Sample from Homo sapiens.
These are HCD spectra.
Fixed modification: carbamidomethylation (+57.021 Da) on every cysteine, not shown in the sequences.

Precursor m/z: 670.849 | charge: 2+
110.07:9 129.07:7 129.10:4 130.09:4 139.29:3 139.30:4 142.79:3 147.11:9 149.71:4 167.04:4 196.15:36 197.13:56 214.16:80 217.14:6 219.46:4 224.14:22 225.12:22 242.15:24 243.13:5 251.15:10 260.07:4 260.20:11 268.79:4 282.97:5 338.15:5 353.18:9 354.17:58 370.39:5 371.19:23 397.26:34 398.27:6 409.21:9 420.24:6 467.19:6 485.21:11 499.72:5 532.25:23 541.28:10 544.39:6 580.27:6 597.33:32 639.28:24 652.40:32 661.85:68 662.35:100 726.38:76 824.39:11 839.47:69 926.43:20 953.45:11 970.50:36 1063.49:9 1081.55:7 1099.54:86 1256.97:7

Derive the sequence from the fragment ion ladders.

Neutral mass 1339.683 Da (precursor m/z 670.849, 2+).

Take water plus a proton (19.018) as the start and read the y series from the C-terminus:
y1 147.11: +128.09 = K
y2 260.20: +113.09 = L/I
y3 397.26: +137.06 = H
y5 597.33: +200.07 = a gap (could be A + E, in either order)
y6 726.38: +129.05 = E
y7 839.47: +113.09 = L/I
y8 970.50: +131.03 = M
y9 1099.54: +129.04 = E
Delta mass, final y ion to intact peptide (MH+): 241.15 = a gap (could be L/I + Q, in either order)

b series | from N-terminus | start H+ (1.007):
b2 242.15: +241.14 = a gap (could be L/I + Q, in either order)
b3 371.19: +129.04 = E

Combined: <gap 241.14>EMLE<gap 200.07>HLK. These steps give only the mass of each gap. Leu and Ile weigh the same, so both are written L.

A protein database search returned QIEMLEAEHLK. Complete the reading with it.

241.14 = QI (calculated 241.143)
200.07 = AE (calculated 200.080)
Its calculated mass is 1339.681 Da, and the precursor gives 1339.683.

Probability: 99%
Fragment assignments:
662.35: precursor-H2O++ M+1
1099.54: y9
214.16: a2
726.38: y6
839.47: y7
661.85: precursor-H2O++
354.17: b3-NH3
970.50: y8
397.26: y3
597.33: y5
242.15: b2
371.19: b3
532.25: b9-H2O++
225.12: b2-NH3
224.14: b2-H2O
926.43: b8-H2O
485.21: b4-NH3
260.20: y2
541.28: y9-H2O++
251.15: internal-HL
110.07: imm H
147.11: y1
1063.49: b9-H2O
353.18: b3-H2O
420.24: y7++
338.15: internal-AEH
243.13: internal-IE
130.09: y1-NH3
129.10: y1-H2O